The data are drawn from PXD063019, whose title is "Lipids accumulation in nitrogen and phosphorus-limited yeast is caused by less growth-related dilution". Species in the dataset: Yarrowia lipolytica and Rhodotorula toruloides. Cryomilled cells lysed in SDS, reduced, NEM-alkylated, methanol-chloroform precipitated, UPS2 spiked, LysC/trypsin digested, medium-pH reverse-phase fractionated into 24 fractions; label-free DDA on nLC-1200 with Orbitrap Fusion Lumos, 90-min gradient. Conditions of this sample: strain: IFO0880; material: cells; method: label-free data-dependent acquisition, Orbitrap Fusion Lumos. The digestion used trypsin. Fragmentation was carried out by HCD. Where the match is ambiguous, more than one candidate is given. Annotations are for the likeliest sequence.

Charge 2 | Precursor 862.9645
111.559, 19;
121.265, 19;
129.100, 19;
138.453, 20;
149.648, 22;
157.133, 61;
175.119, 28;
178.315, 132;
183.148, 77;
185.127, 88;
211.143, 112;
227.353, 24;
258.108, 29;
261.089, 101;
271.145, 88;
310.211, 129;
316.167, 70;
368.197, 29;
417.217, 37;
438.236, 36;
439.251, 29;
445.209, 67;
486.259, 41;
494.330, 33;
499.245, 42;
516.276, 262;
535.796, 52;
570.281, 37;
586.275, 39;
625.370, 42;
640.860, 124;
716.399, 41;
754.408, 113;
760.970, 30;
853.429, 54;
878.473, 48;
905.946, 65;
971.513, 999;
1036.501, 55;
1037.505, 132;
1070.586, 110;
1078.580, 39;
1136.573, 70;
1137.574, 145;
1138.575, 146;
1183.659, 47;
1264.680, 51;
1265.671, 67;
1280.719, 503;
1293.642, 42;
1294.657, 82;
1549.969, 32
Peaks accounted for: 516.276 (y5) | 716.399 (y7 +TV) | 971.513 (y10 +PGT) | 486.259 (y10++) | 1070.586 (y11 +V) | 535.796 (y11++) | 1183.659 (y12 +I) | 1280.719 (y13 +P) | 640.860 (y13++) | 185.127 (b2 +AL) | 316.167 (b3 +M) | 445.209 (b4 +E) | 754.408 (b7 +PIV) | 129.100 (y1-H2O) | 499.245 (y5-NH3) | 157.133 (a2) | 417.217 (a4) | 183.148 (int(PI-CO)) | 211.143 (int(PI)) | 261.089 (int(ME)) | 310.211 (int(PIV)) | 439.251 (int(EPIV))
Peptide: ALMEPIVPGTTVPNGTK
P(correct): 99%
Modifications: none | Molecular formula: C76H129N19O24S | Monoisotopic mass: 1723.9179 Da | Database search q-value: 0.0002 | Observed mass: 1723.914 Da | Order taken from the database: A1-L2, P8-T10, T11-V12, P13-K17